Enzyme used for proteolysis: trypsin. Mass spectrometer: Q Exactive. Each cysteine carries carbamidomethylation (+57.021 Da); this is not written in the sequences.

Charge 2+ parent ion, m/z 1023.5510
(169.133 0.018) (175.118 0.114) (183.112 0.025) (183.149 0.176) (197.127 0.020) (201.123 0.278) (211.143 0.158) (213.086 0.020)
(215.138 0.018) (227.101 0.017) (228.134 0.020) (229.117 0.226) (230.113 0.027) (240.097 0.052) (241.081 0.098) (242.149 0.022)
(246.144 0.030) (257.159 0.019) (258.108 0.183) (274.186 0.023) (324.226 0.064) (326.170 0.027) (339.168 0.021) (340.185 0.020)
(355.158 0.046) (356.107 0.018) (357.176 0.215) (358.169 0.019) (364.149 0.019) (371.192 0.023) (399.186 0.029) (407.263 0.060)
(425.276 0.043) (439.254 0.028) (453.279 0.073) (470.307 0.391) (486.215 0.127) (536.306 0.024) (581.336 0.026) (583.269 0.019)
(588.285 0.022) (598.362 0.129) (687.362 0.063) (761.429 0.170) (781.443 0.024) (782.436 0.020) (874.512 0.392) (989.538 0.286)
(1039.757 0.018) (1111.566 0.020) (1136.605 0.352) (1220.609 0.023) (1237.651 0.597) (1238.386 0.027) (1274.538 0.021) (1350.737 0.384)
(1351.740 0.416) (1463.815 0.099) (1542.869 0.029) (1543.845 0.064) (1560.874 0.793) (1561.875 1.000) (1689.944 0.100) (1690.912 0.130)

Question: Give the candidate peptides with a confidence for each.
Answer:
#1 DLQEPILTFDLYQPVVR, probability 99%

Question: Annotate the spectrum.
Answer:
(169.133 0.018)[internal-PV-CO] (175.118 0.114)[y1] (183.112 0.025)[unknown] (183.149 0.176)[internal-PI-CO] (197.127 0.020)[internal-PV] (201.123 0.278)[a2] (211.143 0.158)[internal-PI] (213.086 0.020)[unknown]
(215.138 0.018)[internal-LT] (227.101 0.017)[internal-EP] (228.134 0.020)[unknown] (229.117 0.226)[b2] (230.113 0.027)[internal-QE-CO] (240.097 0.052)[internal-QE-H2O] (241.081 0.098)[unknown] (242.149 0.022)[internal-LQ]
(246.144 0.030)[unknown] (257.159 0.019)[y2-NH3] (258.108 0.183)[internal-QE] (274.186 0.023)[y2] (324.226 0.064)[internal-PIL] (326.170 0.027)[unknown] (339.168 0.021)[b3-H2O] (340.185 0.020)[internal-EPI]
(355.158 0.046)[internal-QEP] (356.107 0.018)[unknown] (357.176 0.215)[b3] (358.169 0.019)[unknown] (364.149 0.019)[internal-TFD] (371.192 0.023)[internal-LQE] (399.186 0.029)[unknown] (407.263 0.060)[unknown]
(425.276 0.043)[internal-PILT] (439.254 0.028)[unknown] (453.279 0.073)[y4-NH3] (470.307 0.391)[y4] (486.215 0.127)[b4] (536.306 0.024)[unknown] (581.336 0.026)[y5-NH3] (583.269 0.019)[b5]
(588.285 0.022)[unknown] (598.362 0.129)[y5] (687.362 0.063)[unknown] (761.429 0.170)[y6] (781.443 0.024)[unknown] (782.436 0.020)[unknown] (874.512 0.392)[y7] (989.538 0.286)[y8]
(1039.757 0.018)[unknown] (1111.566 0.020)[unknown] (1136.605 0.352)[y9] (1220.609 0.023)[unknown] (1237.651 0.597)[y10] (1238.386 0.027)[unknown] (1274.538 0.021)[unknown] (1350.737 0.384)[y11]
(1351.740 0.416)[y11 13C] (1463.815 0.099)[y12] (1542.869 0.029)[y13-H2O] (1543.845 0.064)[y13-NH3] (1560.874 0.793)[y13] (1561.875 1.000)[y13 13C] (1689.944 0.100)[unknown] (1690.912 0.130)[unknown]

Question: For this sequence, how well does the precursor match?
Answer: Calc. m/z 1023.5489, error +2.0 ppm.